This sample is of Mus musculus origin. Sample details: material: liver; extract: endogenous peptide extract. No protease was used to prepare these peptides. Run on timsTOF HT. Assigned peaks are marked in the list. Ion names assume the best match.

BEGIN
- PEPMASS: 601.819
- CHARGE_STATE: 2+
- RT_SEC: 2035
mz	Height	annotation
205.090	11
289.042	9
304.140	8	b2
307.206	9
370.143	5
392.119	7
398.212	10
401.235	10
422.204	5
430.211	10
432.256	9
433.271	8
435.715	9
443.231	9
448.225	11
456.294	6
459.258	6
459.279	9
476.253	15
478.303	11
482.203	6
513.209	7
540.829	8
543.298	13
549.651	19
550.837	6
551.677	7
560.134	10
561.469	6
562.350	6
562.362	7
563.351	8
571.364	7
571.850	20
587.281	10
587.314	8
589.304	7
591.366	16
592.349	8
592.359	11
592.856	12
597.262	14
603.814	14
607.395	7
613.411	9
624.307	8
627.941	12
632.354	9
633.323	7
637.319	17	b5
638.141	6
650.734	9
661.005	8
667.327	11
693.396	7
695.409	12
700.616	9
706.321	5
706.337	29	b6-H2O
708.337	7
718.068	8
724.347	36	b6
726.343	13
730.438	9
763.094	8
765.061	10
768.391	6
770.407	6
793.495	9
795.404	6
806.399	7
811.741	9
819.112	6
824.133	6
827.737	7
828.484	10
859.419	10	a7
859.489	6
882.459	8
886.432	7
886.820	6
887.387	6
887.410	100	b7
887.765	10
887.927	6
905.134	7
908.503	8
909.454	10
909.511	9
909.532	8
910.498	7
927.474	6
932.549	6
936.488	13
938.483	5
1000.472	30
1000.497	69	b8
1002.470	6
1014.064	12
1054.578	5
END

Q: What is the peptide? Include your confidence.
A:
1. M[+15.9949]RYVASYLLA, 95%

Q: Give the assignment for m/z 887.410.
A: The peak at m/z 887.410 is b7: the first 7 residues (MRYVASY), charge 1+.

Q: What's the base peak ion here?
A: The peak at m/z 887.410 is the ion b7, which here means the first 7 residues (MRYVASY), charge 1+.